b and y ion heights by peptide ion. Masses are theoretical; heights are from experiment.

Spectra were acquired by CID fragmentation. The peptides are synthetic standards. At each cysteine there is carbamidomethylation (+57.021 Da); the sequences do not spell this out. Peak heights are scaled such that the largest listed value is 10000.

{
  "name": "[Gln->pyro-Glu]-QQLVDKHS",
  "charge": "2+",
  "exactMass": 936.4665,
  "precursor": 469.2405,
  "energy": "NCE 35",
  "x": [240.098, 243.109, 293.153, 348.190, 349.695, 353.182, 371.204, 413.725, 416.719, 452.250, 486.231, 567.277, 585.299, 695.372, 698.383, 832.431],
  "rel": [2800, 3301, 200, 200, 1700, 10000, 3501, 100, 5601, 5498, 5200, 1801, 3000, 200, 1000, 200],
  "annotation": ["b2", "y2", "y5 2+", "b6 2+", "y6 2+", "b3", "y3", "y7 2+", "b7 2+", "b4", "y4", "b5", "y5", "b6", "y6", "b7"]
}

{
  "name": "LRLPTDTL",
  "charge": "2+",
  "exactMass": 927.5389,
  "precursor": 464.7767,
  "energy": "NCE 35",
  "x": [132.102, 233.150, 270.192, 348.177, 383.277, 399.229, 408.235, 449.224, 480.329, 546.277, 581.377, 659.361, 696.404, 797.452, 815.462],
  "rel": [200, 1500, 1600, 400, 1600, 10000, 300, 200, 200, 1400, 1100, 2000, 2500, 4600, 100],
  "annotation": ["y1", "y2", "b2", "y3", "b3", "b7 2+", "y7 2+", "y4", "b4", "y5", "b5", "y6", "b6", "b7", "y7"]
}

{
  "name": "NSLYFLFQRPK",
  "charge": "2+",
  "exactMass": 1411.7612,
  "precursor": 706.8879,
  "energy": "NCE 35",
  "x": [202.082, 244.166, 315.166, 394.742, 400.267, 468.277, 478.230, 528.325, 549.808, 585.309, 606.350, 625.298, 649.866, 675.394, 738.382, 788.478, 885.451, 935.546, 1013.509, 1098.609, 1169.610, 1211.693],
  "rel": [200, 1100, 3899, 200, 2200, 600, 1100, 3101, 2900, 100, 2800, 700, 2100, 9302, 600, 6699, 300, 10000, 300, 6499, 3799, 600],
  "annotation": ["b2", "y2", "b3", "y6 2+", "y3", "y7 2+", "b4", "y4", "y8 2+", "b9 2+", "y9 2+", "b5", "y10 2+", "y5", "b6", "y6", "b7", "y7", "b8", "y8", "b9", "y9"]
}

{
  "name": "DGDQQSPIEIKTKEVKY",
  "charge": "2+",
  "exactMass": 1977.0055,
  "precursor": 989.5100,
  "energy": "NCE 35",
  "x": [288.083, 310.176, 409.245, 416.141, 538.287, 544.200, 569.329, 631.232, 666.382, 674.398, 717.914, 720.870, 728.285, 767.430, 781.943, 785.391, 834.926, 841.369, 845.972, 895.525, 898.973, 903.486, 931.997, 970.411, 1008.609, 1083.495, 1137.651, 1211.590, 1250.735, 1312.638, 1347.788, 1434.820, 1440.733, 1562.879, 1569.776, 1668.844],
  "rel": [100, 800, 800, 300, 500, 600, 100, 900, 600, 200, 100, 100, 300, 1100, 300, 800, 2500, 1700, 3201, 2500, 8301, 700, 10000, 700, 1600, 1300, 1600, 200, 200, 600, 3601, 1801, 1200, 100, 1000, 1700],
  "annotation": ["b3", "y2", "y3", "b4", "y4", "b5", "y9 2+", "b6", "y5", "y11 2+", "y12 2+", "b13 2+", "b7", "y6", "y13 2+", "b14 2+", "b15 2+", "b8", "y14 2+", "y7", "b16 2+", "y15 2+", "y16 2+", "b9", "y8", "b10", "y9", "b11", "y10", "b12", "y11", "y12", "b13", "y13", "b14", "b15"]
}

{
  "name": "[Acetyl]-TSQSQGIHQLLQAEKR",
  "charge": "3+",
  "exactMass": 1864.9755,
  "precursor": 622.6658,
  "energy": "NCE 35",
  "x": [303.214, 359.156, 432.257, 446.188, 493.293, 503.294, 561.781, 631.352, 646.875, 710.905, 717.870, 744.436, 754.421, 818.450, 857.520, 861.966, 881.411, 1122.638],
  "rel": [800, 300, 100, 300, 200, 400, 1100, 400, 2500, 1700, 200, 300, 10000, 1100, 100, 1600, 100, 100],
  "annotation": ["y2", "b3", "y3", "b4", "y8 2+", "y4", "b10 2+", "y5", "y11 2+", "y12 2+", "b13 2+", "y6", "y13 2+", "y14 2+", "y7", "y15 2+", "b8", "y9"]
}

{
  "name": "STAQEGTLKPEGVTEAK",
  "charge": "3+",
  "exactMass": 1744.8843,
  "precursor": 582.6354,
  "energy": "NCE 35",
  "x": [189.087, 218.150, 388.183, 415.716, 458.740, 479.764, 517.225, 536.306, 571.788, 574.247, 604.330, 615.340, 675.294, 679.862, 733.373, 743.891, 764.878, 779.410, 788.378, 830.425, 916.473],
  "rel": [300, 300, 300, 3101, 800, 1200, 600, 400, 100, 200, 200, 2900, 100, 2600, 100, 1700, 200, 10000, 800, 3000, 700],
  "annotation": ["b2", "y2", "b4", "y8 2+", "b9 2+", "y9 2+", "b5", "y10 2+", "b11 2+", "b6", "y6", "y12 2+", "b7", "y13 2+", "y7", "y14 2+", "b15 2+", "y15 2+", "b8", "y8", "b9"]
}

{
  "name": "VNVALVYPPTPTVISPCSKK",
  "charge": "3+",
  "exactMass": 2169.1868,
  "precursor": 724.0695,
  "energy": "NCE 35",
  "x": [214.119, 313.187, 384.224, 497.308, 596.377, 609.332, 657.858, 706.355, 759.440, 787.916, 837.450, 893.992, 929.511, 979.045],
  "rel": [200, 500, 500, 1400, 1801, 100, 400, 6299, 900, 10000, 7500, 3799, 3301, 1100],
  "annotation": ["b2", "b3", "b4", "b5", "b6", "y11 2+", "y12 2+", "y6", "b7", "y14 2+", "y15 2+", "y16 2+", "y17 2+", "y18 2+"]
}

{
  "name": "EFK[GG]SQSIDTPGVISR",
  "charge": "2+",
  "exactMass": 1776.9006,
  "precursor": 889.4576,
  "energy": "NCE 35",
  "x": [262.151, 375.235, 474.303, 519.256, 531.325, 606.288, 628.378, 729.425, 734.347, 751.402, 821.379, 824.936, 844.452, 934.463, 957.536, 1044.568, 1049.490, 1150.537, 1172.627, 1259.659, 1403.680, 1501.797, 1516.764, 1603.796],
  "rel": [400, 1899, 200, 1801, 500, 300, 10000, 5400, 700, 2000, 400, 600, 5498, 1200, 1600, 3401, 1600, 2300, 1200, 3999, 1100, 200, 600, 100],
  "annotation": ["y2", "y3", "y4", "b3", "y5", "b4", "y6", "y7", "b5", "y13 2+", "b6", "y14 2+", "y8", "b7", "y9", "y10", "b8", "b9", "y11", "y12", "b12", "y13", "b13", "b14"]
}

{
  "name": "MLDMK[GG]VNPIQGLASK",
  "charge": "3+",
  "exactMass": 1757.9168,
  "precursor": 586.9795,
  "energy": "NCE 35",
  "x": [234.145, 245.132, 305.182, 358.719, 360.159, 407.245, 416.706, 418.266, 464.267, 473.728, 475.287, 491.199, 513.801, 522.254, 578.796, 603.346, 634.870, 642.826, 671.336, 700.390, 716.430, 727.878, 733.337, 757.903, 763.397, 806.913, 813.483, 814.445, 832.406, 927.526, 946.448, 1026.594],
  "rel": [400, 1600, 400, 200, 1801, 4700, 300, 500, 2400, 1200, 2500, 600, 1500, 1400, 2000, 6699, 1600, 900, 300, 1600, 900, 200, 900, 10000, 200, 500, 5098, 6299, 1500, 1100, 1400, 400],
  "annotation": ["y2", "b2", "y3", "y7 2+", "b3", "y8 2+", "b6 2+", "y4", "y9 2+", "b7 2+", "y5", "b4", "y10 2+", "b8 2+", "b9 2+", "y6", "y11 2+", "b10 2+", "b11 2+", "y12 2+", "y7", "b12 2+", "b5", "y13 2+", "b13 2+", "b14 2+", "y8", "y14 2+", "b6", "y9", "b7", "y10"]
}

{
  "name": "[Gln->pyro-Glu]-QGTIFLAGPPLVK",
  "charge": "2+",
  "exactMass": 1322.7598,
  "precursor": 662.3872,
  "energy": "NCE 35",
  "x": [246.181, 383.193, 527.837, 530.261, 553.371, 610.392, 643.345, 681.429, 714.382, 771.404, 794.513, 941.582, 1078.593, 1177.662],
  "rel": [100, 1100, 200, 3301, 3501, 10000, 5801, 6001, 7100, 2700, 3000, 1200, 300, 1400],
  "annotation": ["y2", "b4", "y10 2+", "b5", "y5", "y6", "b6", "y7", "b7", "b8", "y8", "y9", "b11", "b12"]
}

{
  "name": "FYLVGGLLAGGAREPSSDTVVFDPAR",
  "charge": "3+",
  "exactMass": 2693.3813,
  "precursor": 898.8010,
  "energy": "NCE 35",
  "x": [311.139, 343.209, 424.223, 458.236, 523.292, 580.313, 605.304, 637.334, 638.364, 645.820, 702.885, 704.373, 710.341, 750.419, 751.412, 788.392, 803.441, 823.910, 838.444, 852.421, 863.503, 880.932, 904.489, 916.450, 934.540, 946.481, 972.992, 991.561, 996.015, 1019.516, 1029.534, 1045.549, 1048.583, 1058.045, 1086.556, 1106.548, 1119.084, 1119.620, 1136.090, 1176.597, 1192.632, 1193.580, 1225.124, 1274.164, 1275.721, 1290.632, 1404.763, 1419.675],
  "rel": [1100, 2000, 1200, 1100, 500, 400, 2200, 500, 900, 2400, 1300, 5601, 400, 1000, 500, 1899, 1600, 500, 300, 3501, 2000, 10000, 200, 4800, 2400, 2500, 3301, 1300, 3601, 400, 1100, 2400, 500, 2400, 9199, 500, 800, 2400, 4399, 1000, 3101, 1100, 200, 200, 800, 1100, 1100, 300],
  "annotation": ["b2", "y3", "b3", "y4", "b4", "b5", "y5", "b6", "b13 2+", "y12 2+", "b14 2+", "y6", "y13 2+", "b7", "b15 2+", "y14 2+", "y7", "y15 2+", "b17 2+", "y16 2+", "b8", "y17 2+", "y8", "y18 2+", "b9", "b19 2+", "y19 2+", "b10", "b20 2+", "y9", "y20 2+", "b21 2+", "b11", "y21 2+", "y22 2+", "y10", "b22 2+", "b12", "y23 2+", "b23 2+", "y24 2+", "y11", "b24 2+", "y25 2+", "b13", "y12", "b14", "y13"]
}

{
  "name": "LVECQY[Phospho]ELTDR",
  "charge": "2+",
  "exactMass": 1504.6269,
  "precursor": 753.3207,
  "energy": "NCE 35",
  "x": [213.160, 290.146, 342.202, 391.194, 502.233, 504.278, 582.723, 630.292, 633.320, 647.245, 696.779, 873.321, 876.350, 1002.364, 1004.408, 1115.448, 1164.439, 1216.496, 1293.482, 1331.522, 1392.550],
  "rel": [300, 2100, 1200, 6201, 2300, 3601, 4299, 1700, 4800, 10000, 3101, 1500, 7202, 1700, 2200, 2700, 4800, 800, 2500, 1300, 100],
  "annotation": ["b2", "y2", "b3", "y3", "b4", "y4", "y8 2+", "b5", "y5", "y9 2+", "y10 2+", "b6", "y6", "b7", "y7", "b8", "y8", "b9", "y9", "b10", "y10"]
}